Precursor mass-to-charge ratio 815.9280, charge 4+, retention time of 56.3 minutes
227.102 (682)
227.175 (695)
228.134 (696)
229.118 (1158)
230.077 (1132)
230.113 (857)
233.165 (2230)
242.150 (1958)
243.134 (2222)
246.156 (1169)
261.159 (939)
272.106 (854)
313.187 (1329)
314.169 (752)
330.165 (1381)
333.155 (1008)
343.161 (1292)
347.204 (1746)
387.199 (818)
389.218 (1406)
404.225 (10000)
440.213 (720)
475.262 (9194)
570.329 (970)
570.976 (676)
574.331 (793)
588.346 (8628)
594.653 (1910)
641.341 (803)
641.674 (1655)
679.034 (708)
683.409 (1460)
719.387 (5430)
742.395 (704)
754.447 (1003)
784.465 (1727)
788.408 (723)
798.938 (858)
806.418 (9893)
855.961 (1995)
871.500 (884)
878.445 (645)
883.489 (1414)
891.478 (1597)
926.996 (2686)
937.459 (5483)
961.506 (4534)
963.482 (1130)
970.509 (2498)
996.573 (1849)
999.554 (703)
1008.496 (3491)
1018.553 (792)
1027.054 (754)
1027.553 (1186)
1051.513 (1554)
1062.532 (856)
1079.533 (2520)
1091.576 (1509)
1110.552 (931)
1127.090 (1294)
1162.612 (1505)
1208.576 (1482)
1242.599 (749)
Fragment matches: 246.156: y2 +AR, 347.204: y3 +T, 404.225: y4 +G, 475.262: y5 +A, 588.346: y6 +I, 719.387: y7 +M, 806.418: y8 +S, 937.459: y9 +M, 1008.496: y10 +A, 1079.533: y11 +A, 1208.576: y12 +E, 570.329: b5, 683.409: b6 +I, 754.447: b7 +A, 883.489: b8 +E, 996.573: b9 +L, 742.395: b13++, 798.938: b14++ +L, 855.961: b15++ +N, 570.976: b15+++, 891.478: b16++ +A, 594.653: b16+++, 926.996: b17++ +A, 970.509: b18++ +S, 1027.054: b19++ +L, 1091.576: b20++ +E, 1127.090: b21++ +A, 1162.612: b22++ +A, 387.199: y4-NH3, 788.408: y8-H2O, 961.506: b18-H2O++, 228.134: int LN, 229.118: int DL, 230.113: int AAS, 242.150: int LQ, 243.134: int EI, 314.169: int EIA, 330.165: int SLE, 343.161: int DLN, 440.213: int PDLN, 1027.553: b19++ M+1
Proposed sequence: AKLQEIAELKM(+15.99)PDLNAASLEAAMSMIAGTAR
Confidence: near certain
Theoretical neutral mass: 3259.6615 Da; Explained intensity: 81%; Bonds covered: 22 of 30; Observed mass: 3259.683 Da; Stretches of unproven order: A1-E5, K10-D13, A30-R31

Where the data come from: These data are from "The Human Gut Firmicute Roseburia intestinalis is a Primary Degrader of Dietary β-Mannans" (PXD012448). Material from Roseburia intestinalis L1-82 was analysed. Sample details: strain: L1-82; genome: PRJNA30005; medium: YCFA with 0.5% glucose; time: mid-exponential phase. The enzyme used for digestion was trypsin. The peptide ions were fragmented by HCD; the mass spectrometer was Q Exactive.